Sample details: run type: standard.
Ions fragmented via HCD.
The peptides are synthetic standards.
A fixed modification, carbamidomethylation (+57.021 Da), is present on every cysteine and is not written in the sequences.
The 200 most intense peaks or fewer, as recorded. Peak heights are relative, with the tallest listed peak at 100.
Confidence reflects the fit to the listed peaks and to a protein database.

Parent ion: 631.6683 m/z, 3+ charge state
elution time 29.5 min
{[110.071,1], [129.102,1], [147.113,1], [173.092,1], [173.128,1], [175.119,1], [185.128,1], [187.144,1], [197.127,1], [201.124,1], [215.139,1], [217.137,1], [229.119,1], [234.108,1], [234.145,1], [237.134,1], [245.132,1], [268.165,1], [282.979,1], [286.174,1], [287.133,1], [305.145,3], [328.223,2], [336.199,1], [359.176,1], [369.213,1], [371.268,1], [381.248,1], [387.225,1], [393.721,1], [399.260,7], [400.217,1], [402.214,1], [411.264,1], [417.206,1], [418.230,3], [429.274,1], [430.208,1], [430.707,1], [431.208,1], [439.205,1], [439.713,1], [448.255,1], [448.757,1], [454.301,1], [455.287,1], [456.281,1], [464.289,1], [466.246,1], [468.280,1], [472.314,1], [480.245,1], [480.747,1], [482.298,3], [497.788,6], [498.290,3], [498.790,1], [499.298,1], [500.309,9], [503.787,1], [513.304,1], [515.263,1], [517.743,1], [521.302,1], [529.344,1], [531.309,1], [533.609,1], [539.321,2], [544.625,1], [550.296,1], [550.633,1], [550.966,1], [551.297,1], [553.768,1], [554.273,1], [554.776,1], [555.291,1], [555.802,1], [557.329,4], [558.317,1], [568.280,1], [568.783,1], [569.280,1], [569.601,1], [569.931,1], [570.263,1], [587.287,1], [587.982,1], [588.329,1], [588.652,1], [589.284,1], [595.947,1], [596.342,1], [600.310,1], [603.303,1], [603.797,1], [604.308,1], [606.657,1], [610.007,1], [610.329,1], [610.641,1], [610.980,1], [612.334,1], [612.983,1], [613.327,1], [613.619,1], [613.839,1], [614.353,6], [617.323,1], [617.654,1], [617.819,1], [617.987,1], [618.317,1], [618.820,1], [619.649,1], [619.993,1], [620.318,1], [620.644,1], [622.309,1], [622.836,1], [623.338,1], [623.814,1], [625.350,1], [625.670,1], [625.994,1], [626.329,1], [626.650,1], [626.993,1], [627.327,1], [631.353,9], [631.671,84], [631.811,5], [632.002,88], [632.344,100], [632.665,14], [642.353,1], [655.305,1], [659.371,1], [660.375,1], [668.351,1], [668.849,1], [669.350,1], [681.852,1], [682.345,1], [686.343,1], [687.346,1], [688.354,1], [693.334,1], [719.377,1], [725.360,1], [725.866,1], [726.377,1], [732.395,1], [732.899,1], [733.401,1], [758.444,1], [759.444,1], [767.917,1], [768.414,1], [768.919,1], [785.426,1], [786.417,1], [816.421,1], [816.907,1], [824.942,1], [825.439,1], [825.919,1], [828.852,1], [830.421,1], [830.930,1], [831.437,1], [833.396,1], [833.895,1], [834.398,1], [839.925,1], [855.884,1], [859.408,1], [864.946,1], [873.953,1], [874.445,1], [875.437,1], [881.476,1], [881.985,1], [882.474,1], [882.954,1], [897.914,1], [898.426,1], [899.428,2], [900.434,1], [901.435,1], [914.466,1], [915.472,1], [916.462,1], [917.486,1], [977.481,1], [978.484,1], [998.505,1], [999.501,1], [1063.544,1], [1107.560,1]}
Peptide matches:
  MLNAKPEDVHVQSPLSK, very high, 99%
PTMs: none; Monoisotopic mass: 1891.9826 Da; Precursor mass error: +0.3 ppm; Share of listed intensity explained: 52%; Bond coverage: 14 of 16; Precursor neutral mass: 1891.983 Da
Identified fragments: 110.071 is imm(H) | 129.102 is y1-H2O | 147.113 is y1 | 217.137 is a2 | 234.145 is y2 | 245.132 is b2 | 359.176 is b3 | 402.214 is a4 | 430.208 is b4 | 431.208 is b4 isotope | 448.255 is y8++ | 448.757 is y8++ isotope | 497.788 is y9++ | 498.290 is y9++ isotope | 498.790 is y9++ 2nd isotope | 513.304 is y5-H2O | 531.309 is y5 | 550.296 is y15+++ | 550.633 is y15+++ isotope | 550.966 is y15+++ 2nd isotope | 551.297 is y15+++ 3rd isotope | 555.291 is y10++ | 558.317 is b5 | 568.280 is b10++ | 568.783 is b10++ isotope | 569.280 is b10++ 2nd isotope | 617.819 is b11++ | 618.317 is b11++ isotope | 618.820 is b11++ 2nd isotope | 625.670 is prec-H2O+++ | 625.994 is prec-NH3+++ | 626.329 is prec-NH3+++ isotope | 631.671 is prec+++ | 632.002 is prec+++ isotope | 642.353 is y6-NH3 | 659.371 is y6 | 660.375 is y6 isotope | 668.351 is y12++ | 668.849 is y12++ isotope | 669.350 is y12++ 2nd isotope | 681.852 is b12++ | 725.360 is b13++ | 725.866 is b13++ isotope | 732.395 is y13++ | 732.899 is y13++ isotope | 733.401 is y13++ 2nd isotope | 758.444 is y7 | 759.444 is y7 isotope | 767.917 is y14++ | 768.414 is y14++ isotope | 768.919 is y14++ 2nd isotope | 816.421 is y15-NH3++ | 824.942 is y15++ | 825.439 is y15++ isotope | 830.421 is b15++ | 830.930 is b15++ isotope | 831.437 is b15++ 2nd isotope | 864.946 is b16-H2O++ | 873.953 is b16++ | 881.476 is y16++ | 881.985 is y16++ isotope | 899.428 is b8 | 900.434 is b8 isotope | 901.435 is b8 2nd isotope | 998.505 is b9 | 999.501 is b9 isotope